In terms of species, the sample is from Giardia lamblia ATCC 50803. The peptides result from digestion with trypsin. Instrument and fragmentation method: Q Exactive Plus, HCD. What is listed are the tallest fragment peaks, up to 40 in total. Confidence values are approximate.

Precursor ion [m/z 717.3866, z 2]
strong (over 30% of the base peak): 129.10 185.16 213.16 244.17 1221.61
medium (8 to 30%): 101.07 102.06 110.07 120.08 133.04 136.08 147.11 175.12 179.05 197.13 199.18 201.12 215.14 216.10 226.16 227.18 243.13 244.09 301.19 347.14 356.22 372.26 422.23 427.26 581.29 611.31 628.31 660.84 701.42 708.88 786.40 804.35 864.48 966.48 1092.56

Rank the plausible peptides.
IVENNYESLKPK
Certainty: very strong, 99%

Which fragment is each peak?
immonium E 102.06
y1-H2O 129.10
immonium Y 136.08
y1 147.11
a2 185.16
int. SL 201.12
b2 213.16
int. EN-CO 216.10
y2-H2O 226.16
int. EN 244.09
y2 244.17
y3 372.26
y10^2 611.31
y11^2 660.84
y6 701.42
parent-NH3^2 708.88
y7 864.48
y9 1092.56
y10 1221.61

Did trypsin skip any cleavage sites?
Zero missed sites.